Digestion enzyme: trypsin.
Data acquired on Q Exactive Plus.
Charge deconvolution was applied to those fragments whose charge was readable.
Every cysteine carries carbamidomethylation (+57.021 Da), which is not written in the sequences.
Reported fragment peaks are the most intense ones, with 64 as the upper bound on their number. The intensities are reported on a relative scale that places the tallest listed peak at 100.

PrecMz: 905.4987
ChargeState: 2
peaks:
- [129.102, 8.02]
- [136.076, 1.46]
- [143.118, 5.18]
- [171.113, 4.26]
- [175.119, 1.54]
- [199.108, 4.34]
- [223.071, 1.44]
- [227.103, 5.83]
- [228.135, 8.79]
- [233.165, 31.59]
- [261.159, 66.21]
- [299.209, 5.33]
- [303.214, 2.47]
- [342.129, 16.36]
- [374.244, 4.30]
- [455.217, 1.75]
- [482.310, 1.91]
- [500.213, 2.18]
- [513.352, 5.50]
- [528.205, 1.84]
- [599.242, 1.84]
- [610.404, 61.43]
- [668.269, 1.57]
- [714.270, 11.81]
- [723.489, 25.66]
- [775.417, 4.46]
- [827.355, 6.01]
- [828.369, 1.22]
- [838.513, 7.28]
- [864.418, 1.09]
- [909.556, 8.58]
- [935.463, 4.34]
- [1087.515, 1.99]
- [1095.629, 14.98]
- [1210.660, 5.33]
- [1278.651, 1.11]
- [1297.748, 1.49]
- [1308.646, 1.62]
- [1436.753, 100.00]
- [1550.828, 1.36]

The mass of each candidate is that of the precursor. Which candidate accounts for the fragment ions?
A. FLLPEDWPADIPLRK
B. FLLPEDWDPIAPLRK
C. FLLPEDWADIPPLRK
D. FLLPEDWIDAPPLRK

Answer: C
Matched b and y ions by option: 9 for A, 9 for B, 13 for C and 10 for D.

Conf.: near certain
Peak identities:
1436.753	y12
261.159	b2
610.404	y5
233.165	a2
723.489	y6
342.129	internal PED
1095.629	y9
714.270	internal PEDWAD
909.556	y8
129.102	y1-H2O
838.513	y7
227.103	internal PE
513.352	y4
1210.660	y10
775.417	y13 2+
199.108	internal PE-CO
374.244	b3
303.214	y2
1087.515	b9
528.205	internal PEDW
599.242	internal PEDWA
455.217	internal LPED